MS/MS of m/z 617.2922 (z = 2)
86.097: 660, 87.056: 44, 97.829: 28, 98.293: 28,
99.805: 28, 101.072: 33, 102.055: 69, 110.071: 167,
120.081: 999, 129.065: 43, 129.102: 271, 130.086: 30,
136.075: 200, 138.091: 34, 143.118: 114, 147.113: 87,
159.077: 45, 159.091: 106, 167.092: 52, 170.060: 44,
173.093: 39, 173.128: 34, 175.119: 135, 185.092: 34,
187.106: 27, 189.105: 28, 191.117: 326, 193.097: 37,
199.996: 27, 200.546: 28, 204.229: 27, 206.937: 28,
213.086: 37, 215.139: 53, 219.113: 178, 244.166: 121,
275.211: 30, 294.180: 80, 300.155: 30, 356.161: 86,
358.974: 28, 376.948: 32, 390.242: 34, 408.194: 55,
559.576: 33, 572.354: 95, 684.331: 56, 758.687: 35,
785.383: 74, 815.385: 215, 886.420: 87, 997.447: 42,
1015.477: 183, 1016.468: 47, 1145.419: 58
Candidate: FAETTFNEFK
Estimated probability: 99%
Next best: -
Mods: none; Monoisotopic mass: 1232.5714 Da; Precursor error: -1.2 ppm; Explained intensity: 46%; Cleavages seen: 6 of 9; Neutral mass: 1232.570 Da; Residues the ladder does not order: F1-A2, F6-E8
What each peak is: y1 +K = 147.113, y2 +F = 294.180, y5 +FNE = 684.331, y6 +T = 785.383, y7 +T = 886.420, y8 +E = 1015.477, b2 +FA = 219.113, y1-H2O = 129.102, y1-NH3 = 130.086, y8-H2O = 997.447, a2 = 191.117, imm N = 87.056, imm E = 102.055, imm F = 120.081

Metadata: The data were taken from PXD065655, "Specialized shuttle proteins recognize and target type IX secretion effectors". Source species: Flavobacterium johnsoniae. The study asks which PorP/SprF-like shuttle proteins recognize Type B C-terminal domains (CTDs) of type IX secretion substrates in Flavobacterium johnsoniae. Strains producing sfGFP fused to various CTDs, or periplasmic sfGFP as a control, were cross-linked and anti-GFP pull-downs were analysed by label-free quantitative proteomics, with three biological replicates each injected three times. Conditions of this sample: strain: CJ1827 (streptomycin-resistant derivative of ATCC 17061); material: cell lysate; medium: Casitone Yeast Extract (CYE); extract: anti-GFP co-immunoprecipitation after DSSO cross-linking. Proteolytic enzyme: trypsin. MS used: Q Exactive Plus. The software merged each recognised isotope cluster into one peak at charge 1.